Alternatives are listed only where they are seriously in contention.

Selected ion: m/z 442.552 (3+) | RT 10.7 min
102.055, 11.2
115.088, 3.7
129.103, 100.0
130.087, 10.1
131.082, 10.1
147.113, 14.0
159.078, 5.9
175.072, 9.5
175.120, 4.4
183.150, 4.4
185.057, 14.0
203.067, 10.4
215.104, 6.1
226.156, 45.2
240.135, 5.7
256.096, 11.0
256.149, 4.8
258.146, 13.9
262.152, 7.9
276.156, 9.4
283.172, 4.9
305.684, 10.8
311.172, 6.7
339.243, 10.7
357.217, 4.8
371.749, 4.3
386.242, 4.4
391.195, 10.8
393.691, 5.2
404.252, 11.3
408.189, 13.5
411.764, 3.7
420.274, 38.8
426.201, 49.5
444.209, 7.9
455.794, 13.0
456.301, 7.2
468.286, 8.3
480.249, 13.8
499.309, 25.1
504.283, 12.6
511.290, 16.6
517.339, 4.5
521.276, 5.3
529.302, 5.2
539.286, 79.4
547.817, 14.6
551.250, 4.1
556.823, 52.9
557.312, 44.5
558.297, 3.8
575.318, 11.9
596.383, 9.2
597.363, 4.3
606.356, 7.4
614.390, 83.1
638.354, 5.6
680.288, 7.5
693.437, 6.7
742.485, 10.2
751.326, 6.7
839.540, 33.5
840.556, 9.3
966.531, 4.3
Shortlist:
1. KSYGDEAALESR [90%]
Modifications: none
Share of listed intensity explained: 13%
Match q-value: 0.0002
Precursor neutral mass: 1324.634 Da
Residues whose order the peaks leave open: K1-D5
What each peak is:
175.120 → y1
262.152 → y2
391.195 → y3
504.283 → y4
575.318 → y5
551.250 → b5
680.288 → b6
751.326 → b7
557.312 → y5-H2O
558.297 → y5-NH3
102.055 → imm E
Another precursor seems to contribute: EAKDLVDSAPKPIKEK (4+), giving y1 147.113, y2 276.156, y3 404.252, b4 444.209, y4 517.339, y5 614.390, y6 742.485, y7 839.540

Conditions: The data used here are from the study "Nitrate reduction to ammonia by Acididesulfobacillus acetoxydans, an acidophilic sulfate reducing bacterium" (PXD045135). The analysed material came from Acididesulfobacillus acetoxydans. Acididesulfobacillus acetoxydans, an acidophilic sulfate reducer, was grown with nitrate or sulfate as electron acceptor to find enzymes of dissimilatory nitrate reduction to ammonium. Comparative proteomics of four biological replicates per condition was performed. Sample details: strain: DSM 29876; material: cells; medium: anoxic basal medium with glycerol and yeast extract; time: mid-exponential phase; treatment: sulfate as electron acceptor (20 mM sulfate). Proteolytic enzyme: trypsin. Instrument: Orbitrap Exploris 480, HCD.